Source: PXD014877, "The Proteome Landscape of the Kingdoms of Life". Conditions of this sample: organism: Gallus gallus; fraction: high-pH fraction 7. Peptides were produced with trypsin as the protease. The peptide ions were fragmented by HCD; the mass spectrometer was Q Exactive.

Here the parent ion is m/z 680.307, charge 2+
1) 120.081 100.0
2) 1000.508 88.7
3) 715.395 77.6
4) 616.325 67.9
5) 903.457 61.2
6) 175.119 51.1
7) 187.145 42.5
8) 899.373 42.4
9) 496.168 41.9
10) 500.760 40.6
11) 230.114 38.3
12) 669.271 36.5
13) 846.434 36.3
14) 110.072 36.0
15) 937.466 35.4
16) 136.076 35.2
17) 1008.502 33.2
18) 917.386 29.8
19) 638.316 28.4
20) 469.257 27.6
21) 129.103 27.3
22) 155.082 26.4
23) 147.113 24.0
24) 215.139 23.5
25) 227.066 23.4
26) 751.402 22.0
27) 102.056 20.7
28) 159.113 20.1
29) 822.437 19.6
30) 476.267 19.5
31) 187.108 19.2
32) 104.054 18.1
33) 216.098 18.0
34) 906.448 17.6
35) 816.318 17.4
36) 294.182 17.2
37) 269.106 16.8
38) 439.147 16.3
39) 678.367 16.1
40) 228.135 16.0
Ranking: {"EDDPGMVFFFR": "very strong"}
Mods: none
Intensity explained: 52%
Cleavages seen: 7 of 10
From protein: Required for meiotic nuclear division 1 homolog (RMND1, A0A8V0XT25)
Taxon: Gallus gallus
Order taken from the database: E1-D3
Fragment ions: 102.06 a1, 104.05 imm(M), 120.08 imm(F), 155.08 internal-PG, 175.12 y1, 227.07 b2-H2O, 439.15 b4-H2O, 469.26 y3, 496.17 b5-H2O, 500.76 y8++, 616.33 y4, 715.40 y5, 846.43 y6, 903.46 y7, 1000.51 y8
Likely co-fragmented peptide: MHDAVDFTLADAINTEFK, 3+, precursor 679.99. Ions: 147.11 y1, 269.11 b2, 294.18 y2, 638.32 y5, 669.27 b6, 751.40 y6, 822.44 y7, 917.39 b8, 937.47 y8, 1008.50 y9